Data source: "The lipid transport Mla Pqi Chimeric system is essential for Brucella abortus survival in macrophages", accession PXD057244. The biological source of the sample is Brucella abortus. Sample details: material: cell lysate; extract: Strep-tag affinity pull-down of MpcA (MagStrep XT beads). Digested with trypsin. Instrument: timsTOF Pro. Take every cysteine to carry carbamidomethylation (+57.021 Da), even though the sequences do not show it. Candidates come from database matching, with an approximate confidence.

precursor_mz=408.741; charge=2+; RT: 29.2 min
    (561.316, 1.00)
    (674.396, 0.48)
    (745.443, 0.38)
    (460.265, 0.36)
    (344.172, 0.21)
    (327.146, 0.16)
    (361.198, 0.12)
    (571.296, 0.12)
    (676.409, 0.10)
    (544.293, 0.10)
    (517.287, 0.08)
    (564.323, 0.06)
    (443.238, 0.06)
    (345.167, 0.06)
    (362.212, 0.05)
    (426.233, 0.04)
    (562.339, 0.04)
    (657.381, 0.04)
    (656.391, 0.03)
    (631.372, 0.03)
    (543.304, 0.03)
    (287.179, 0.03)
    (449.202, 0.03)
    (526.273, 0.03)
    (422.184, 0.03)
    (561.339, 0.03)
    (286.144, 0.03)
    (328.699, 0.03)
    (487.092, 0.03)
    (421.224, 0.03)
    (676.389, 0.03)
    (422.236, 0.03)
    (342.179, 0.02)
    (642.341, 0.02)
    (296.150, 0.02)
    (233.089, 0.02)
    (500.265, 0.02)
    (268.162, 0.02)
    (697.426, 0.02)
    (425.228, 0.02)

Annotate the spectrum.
[(361.20, "y2+"), (460.27, "y3+"), (561.32, "y4+"), (674.40, "y5+"), (745.44, "y6+"), (344.17, "y2-NH3+"), (443.24, "y3-NH3+"), (543.30, "y4-H2O+"), (544.29, "y4-NH3+"), (656.39, "y5-H2O+"), (657.38, "y5-NH3+"), (328.70, "y5-H2O++")]

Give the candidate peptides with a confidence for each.
AALTVWR 99%

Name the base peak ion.
The signal at m/z 561.316 is annotated y4+: the last 4 residues (TVWR), charge 1+.

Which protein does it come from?
Probable periplasmic serine endoprotease DegP-like (htrA, P0C114), residues 384 to 390.

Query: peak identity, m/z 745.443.
You are looking at y6+ at m/z 745.443, which corresponds to the last 6 residues (ALTVWR), charge 1+.